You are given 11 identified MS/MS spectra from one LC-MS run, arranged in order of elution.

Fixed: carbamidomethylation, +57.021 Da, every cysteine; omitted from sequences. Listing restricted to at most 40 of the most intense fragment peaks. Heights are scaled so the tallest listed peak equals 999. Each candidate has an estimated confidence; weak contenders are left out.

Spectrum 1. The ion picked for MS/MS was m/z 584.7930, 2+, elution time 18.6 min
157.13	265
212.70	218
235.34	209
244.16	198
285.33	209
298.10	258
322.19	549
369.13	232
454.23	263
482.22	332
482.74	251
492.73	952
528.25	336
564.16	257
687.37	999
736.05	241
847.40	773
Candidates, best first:
- IAHCPESNLK - probable, 90%
Chemical formula: C49H81N15O16S | Mass error: +0.7 ppm | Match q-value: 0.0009
Annotation: {"157.13": "a2", "298.10": "internal HC", "322.19": "b3", "369.13": "internal AHC", "454.23": "a4", "482.22": "b4", "492.73": "y8++", "528.25": "y9++", "687.37": "y6", "847.40": "y7"}

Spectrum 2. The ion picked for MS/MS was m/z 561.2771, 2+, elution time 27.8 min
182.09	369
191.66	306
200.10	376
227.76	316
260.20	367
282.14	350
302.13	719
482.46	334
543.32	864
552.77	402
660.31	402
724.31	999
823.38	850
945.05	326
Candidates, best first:
- QAVVAAAM[+15.9949]GCK - probable, 90%
Chemical formula: C45H80N14O15S2 | Mass error: +2.4 ppm | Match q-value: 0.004
Annotation: {"182.09": "b2-H2O", "200.10": "b2", "282.14": "b3-NH3", "552.77": "p-NH3++", "660.31": "y7-CH4SO", "724.31": "y7", "823.38": "y8"}

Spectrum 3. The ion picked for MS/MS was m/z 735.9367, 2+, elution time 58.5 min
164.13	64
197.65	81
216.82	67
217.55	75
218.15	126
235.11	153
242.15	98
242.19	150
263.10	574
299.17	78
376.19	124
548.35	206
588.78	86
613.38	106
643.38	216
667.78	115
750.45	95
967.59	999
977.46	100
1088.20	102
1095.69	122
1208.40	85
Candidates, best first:
- DFIKPVKPNTIAK - probable, 90%
Chemical formula: C69H115N17O18 | Mass error: -1.2 ppm | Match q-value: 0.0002
Annotation: {"218.15": "y2", "235.11": "a2", "242.19": "internal IK", "263.10": "b2", "376.19": "b3", "548.35": "y10++", "643.38": "y6", "967.59": "y9", "1095.69": "y10"}

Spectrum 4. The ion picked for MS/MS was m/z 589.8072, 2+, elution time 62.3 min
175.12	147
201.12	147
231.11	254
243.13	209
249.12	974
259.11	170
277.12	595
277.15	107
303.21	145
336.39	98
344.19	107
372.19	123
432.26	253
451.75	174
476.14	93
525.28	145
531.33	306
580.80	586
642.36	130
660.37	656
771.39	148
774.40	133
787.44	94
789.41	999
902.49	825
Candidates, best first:
- EFLEEVERK - confident, 99%
Chemical formula: C52H83N13O18 | Mass error: +1.6 ppm | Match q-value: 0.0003
Annotation: {"243.13": "internal LE", "249.12": "a2", "259.11": "b2-H2O", "277.12": "b2", "303.21": "y2", "372.19": "b3-H2O", "432.26": "y3", "451.75": "y7++", "525.28": "y8++", "531.33": "y4", "580.80": "p-H2O++", "642.36": "y5-H2O", "660.37": "y5", "789.41": "y6", "902.49": "y7"}

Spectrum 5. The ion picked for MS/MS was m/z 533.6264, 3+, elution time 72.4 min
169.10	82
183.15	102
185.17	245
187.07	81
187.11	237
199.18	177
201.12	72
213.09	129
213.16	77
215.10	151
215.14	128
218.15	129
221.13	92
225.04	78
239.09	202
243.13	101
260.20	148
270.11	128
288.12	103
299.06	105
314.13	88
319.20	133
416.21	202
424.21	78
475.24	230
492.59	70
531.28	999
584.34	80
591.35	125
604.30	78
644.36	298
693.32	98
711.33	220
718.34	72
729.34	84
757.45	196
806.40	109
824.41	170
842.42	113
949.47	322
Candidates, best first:
- EEKTPSGIIIPDTAK - probable, 90%
Chemical formula: C70H119N17O25 | Mass error: +0.7 ppm | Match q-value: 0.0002
Annotation: {"201.12": "y2-NH3", "213.09": "internal PD", "218.15": "y2", "270.11": "internal DTA-H2O", "288.12": "internal DTA", "314.13": "internal PDT", "319.20": "y3", "416.21": "y4-H2O", "531.28": "y5", "644.36": "y6", "711.33": "b7-H2O", "729.34": "b7", "757.45": "y7", "824.41": "b8-H2O", "842.42": "b8"}

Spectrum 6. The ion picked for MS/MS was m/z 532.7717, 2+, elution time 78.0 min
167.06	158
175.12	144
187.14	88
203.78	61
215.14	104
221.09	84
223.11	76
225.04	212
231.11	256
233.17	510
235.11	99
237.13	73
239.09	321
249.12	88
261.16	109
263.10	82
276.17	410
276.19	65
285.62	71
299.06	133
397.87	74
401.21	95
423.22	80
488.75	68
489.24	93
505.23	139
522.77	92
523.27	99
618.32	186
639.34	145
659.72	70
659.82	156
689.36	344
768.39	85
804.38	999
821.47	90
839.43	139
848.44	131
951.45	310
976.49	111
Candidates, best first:
- IFDALNDTR - confident, 99%
Chemical formula: C46H73N13O16 | Mass error: -0.9 ppm | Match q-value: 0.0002
Annotation: {"175.12": "y1", "233.17": "a2", "235.11": "internal FD-CO", "261.16": "b2", "263.10": "internal FD", "276.17": "y2", "505.23": "y4", "618.32": "y5", "689.36": "y6", "804.38": "y7", "951.45": "y8"}
Likely co-fragmented peptide: EFGGEVHAEISYTR (3+), giving y5 639.34, y6 768.39, y7 839.43, y8 976.49

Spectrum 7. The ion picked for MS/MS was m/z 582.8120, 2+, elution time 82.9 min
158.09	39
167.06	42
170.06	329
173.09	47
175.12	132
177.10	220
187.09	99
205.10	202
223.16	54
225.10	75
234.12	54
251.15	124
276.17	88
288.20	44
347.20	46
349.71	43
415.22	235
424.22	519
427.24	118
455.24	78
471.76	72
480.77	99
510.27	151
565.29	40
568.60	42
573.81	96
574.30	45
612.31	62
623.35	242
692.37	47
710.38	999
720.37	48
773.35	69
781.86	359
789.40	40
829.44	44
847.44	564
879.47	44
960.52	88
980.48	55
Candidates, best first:
- GFLHSLYTAR - confident, 99%
Chemical formula: C54H81N15O14 | Mass error: +0.6 ppm | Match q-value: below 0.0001
Annotation: {"158.09": "y1-NH3", "173.09": "internal TA", "175.12": "y1", "177.10": "a2", "187.09": "b2-H2O", "205.10": "b2", "223.16": "internal LH-CO", "225.10": "internal HS", "251.15": "internal LH", "347.20": "y3", "415.22": "y7-H2O++", "424.22": "y7++", "427.24": "a4", "455.24": "b4", "471.76": "y8-H2O++", "480.77": "y8++", "510.27": "y4", "573.81": "p-H2O++", "574.30": "p-NH3++", "623.35": "y5", "692.37": "y6-H2O", "710.38": "y6", "829.44": "y7-H2O", "847.44": "y7", "960.52": "y8"}

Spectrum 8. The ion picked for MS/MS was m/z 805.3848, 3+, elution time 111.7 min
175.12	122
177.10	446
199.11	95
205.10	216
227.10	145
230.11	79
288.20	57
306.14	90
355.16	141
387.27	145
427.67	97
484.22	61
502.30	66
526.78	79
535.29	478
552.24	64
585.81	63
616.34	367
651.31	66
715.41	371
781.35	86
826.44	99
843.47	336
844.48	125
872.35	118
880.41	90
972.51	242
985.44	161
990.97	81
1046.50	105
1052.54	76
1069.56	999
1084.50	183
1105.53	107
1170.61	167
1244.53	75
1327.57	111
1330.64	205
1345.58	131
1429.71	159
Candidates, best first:
- GFTQDDAHIVCTPEQVNDVIR - confident, 99%
Chemical formula: C102H160N30O36S | Mass error: -0.3 ppm | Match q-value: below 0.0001
Annotation: {"175.12": "y1", "177.10": "a2", "199.11": "internal TP", "205.10": "b2", "227.10": "internal PE", "230.11": "internal TQ", "288.20": "y2", "306.14": "b3", "355.16": "internal PEQ", "387.27": "y3", "427.67": "b8-H2O++", "484.22": "b9-H2O++", "502.30": "y4", "526.78": "y9-NH3++", "535.29": "y9++", "585.81": "y10++", "616.34": "y5", "715.41": "y6", "826.44": "y7-NH3", "843.47": "y7", "872.35": "b8", "972.51": "y8", "985.44": "b9", "990.97": "y17++", "1046.50": "y18-NH3++", "1052.54": "y9-NH3", "1069.56": "y9", "1084.50": "b10", "1105.53": "y19++", "1170.61": "y10", "1244.53": "b11", "1327.57": "b12-H2O", "1330.64": "y11", "1345.58": "b12", "1429.71": "y12"}

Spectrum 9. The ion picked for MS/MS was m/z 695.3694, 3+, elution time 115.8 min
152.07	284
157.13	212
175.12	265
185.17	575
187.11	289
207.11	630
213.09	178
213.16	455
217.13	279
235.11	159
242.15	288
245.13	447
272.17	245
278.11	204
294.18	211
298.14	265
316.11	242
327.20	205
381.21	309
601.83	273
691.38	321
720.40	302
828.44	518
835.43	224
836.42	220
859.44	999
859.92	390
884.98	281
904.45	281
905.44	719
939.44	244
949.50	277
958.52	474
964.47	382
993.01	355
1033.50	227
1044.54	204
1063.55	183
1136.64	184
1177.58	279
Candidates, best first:
- VSELSEFGVSFGKDVDKIK - probable, 90%
Chemical formula: C94H150N22O31 | Mass error: +1.3 ppm | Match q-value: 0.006
Annotation: {"187.11": "b2", "298.14": "b3-H2O", "720.40": "y13++", "828.44": "y15++", "884.98": "y16++", "904.45": "b17-NH3++", "949.50": "y17++", "993.01": "y18++", "1136.64": "y10"}

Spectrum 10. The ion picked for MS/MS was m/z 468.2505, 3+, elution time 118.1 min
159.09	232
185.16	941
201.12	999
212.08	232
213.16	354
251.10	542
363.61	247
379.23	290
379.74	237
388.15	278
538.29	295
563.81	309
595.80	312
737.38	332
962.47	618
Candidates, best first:
- IVDLGEWWKEK - probable, 90%
Chemical formula: C67H99N15O18 | Mass error: +0.3 ppm | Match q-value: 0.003
Annotation: {"159.09": "Imm-W", "185.16": "a2", "213.16": "b2", "538.29": "y8++", "595.80": "y9++", "962.47": "y7"}

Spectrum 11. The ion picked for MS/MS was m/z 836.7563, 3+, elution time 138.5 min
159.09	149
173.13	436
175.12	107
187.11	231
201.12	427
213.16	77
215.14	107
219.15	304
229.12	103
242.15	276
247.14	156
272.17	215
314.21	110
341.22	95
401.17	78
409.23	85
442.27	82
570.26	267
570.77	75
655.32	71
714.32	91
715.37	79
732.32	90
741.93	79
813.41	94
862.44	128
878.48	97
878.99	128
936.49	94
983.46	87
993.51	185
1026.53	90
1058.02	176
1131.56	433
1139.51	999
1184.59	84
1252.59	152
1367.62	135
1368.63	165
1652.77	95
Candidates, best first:
- FVFEDDSWLLMRPSGTEPLIR - probable, 90%
Chemical formula: C115H174N28O33S | Mass error: -1.9 ppm | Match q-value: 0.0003
Annotation: {"159.09": "Imm-W", "175.12": "y1", "219.15": "a2", "247.14": "b2", "741.93": "y13++", "878.48": "y15++", "878.99": "y15++ M+1", "993.51": "y17++", "1058.02": "y18++", "1131.56": "y19++", "1139.51": "b9", "1252.59": "b10"}

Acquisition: Sample source (organism): Aquifex aeolicus. Conditions of this sample: strain: VF5; material: cells; medium: SME mineral medium with H2/CO2 and thiosulfate; time: late exponential phase; extract: soluble fraction. The sample was digested using trypsin. Instrument: Q Exactive (fragmentation by HCD).